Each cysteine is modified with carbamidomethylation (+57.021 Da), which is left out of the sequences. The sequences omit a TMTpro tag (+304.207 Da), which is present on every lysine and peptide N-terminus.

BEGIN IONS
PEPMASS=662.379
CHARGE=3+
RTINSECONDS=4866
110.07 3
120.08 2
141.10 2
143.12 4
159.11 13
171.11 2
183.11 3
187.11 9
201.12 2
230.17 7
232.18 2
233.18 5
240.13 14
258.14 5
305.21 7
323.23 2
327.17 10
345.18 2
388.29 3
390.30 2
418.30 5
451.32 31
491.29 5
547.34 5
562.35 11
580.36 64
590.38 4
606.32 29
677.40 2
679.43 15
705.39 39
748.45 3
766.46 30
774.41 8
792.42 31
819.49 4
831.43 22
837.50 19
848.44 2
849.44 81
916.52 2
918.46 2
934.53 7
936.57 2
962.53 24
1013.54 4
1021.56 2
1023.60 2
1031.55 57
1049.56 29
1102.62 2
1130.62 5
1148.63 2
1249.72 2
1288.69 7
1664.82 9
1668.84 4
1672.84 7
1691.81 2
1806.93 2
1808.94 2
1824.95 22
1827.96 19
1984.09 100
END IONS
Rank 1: WDVSGISVASVEK
Confidence in the match: almost certain
PTMs: only the fixed ones
Calculated monoisotopic mass: 1984.1126 Da
Explained intensity: 72%
Backbone bonds with an ion: 12 of 12
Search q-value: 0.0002
Residues the ladder does not order: none
Matched peaks:
- internal GI-CO, 143.12
- internal VS-CO, 159.11
- internal GI, 171.11
- internal IS-H2O, 183.11
- internal VS, 187.11
- internal IS, 201.12
- internal SGI-H2O, 240.13
- internal SGI, 258.14
- cleaved tag, 305.21
- internal SGIS, 345.18
- y1, 451.32
- b1, 491.29
- y2-H2O, 562.35
- y2, 580.36
- b2, 606.32
- a3, 677.40
- y3, 679.43
- b3, 705.39
- y4-H2O, 748.45
- y4, 766.46
- b4-H2O, 774.41
- b4, 792.42
- y5-H2O, 819.49
- b5-H2O, 831.43
- y5, 837.50
- b5, 849.44
- a6, 934.53
- y6, 936.57
- b6, 962.53
- a7, 1021.56
- y7, 1023.60
- b7-H2O, 1031.55
- b7, 1049.56
- b8-H2O, 1130.62
- b8, 1148.63
- b10-H2O, 1288.69

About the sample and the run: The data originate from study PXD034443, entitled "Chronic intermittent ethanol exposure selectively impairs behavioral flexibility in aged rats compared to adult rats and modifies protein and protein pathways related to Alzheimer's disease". The sample comes from Rattus norvegicus. Sample details: material: hippocampus; time: aged (70 weeks old at start); tmt mix: ethanol gavage and water gavage rats; fraction: 8. Digestion was done with trypsin. Acquisition was done on Q Exactive HF.